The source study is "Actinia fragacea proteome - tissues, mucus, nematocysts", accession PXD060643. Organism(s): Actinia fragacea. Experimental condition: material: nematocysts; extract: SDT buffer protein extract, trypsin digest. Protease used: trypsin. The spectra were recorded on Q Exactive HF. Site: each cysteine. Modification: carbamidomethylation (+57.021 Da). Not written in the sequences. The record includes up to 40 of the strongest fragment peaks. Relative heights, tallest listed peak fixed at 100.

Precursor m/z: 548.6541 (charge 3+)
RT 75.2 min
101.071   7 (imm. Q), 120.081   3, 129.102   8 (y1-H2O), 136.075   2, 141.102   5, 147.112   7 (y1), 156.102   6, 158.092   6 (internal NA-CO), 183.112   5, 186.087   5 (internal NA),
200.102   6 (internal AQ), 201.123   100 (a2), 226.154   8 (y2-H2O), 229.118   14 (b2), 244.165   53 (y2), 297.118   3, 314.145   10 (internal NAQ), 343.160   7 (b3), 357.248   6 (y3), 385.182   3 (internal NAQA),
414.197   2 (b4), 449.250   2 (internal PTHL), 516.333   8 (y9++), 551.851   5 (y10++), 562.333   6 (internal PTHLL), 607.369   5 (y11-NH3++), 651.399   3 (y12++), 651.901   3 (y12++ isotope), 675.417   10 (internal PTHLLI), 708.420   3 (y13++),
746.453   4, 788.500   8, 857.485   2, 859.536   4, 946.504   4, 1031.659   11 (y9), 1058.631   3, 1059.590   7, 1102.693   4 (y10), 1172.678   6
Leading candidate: DINAQAPTHLLIIPK
Certainty: high
Monoisotopic mass: 1642.9406 Da; Error: -0.1 ppm; Cleavages seen: 8 of 14; Protein match: Histidine triad nucleotide-binding protein 1-like (LOC116301312, A0A6P8IH83); Position in protein: 32-46; Measured neutral mass: 1642.940 Da; Order taken from the database: D1-I2, P7-I12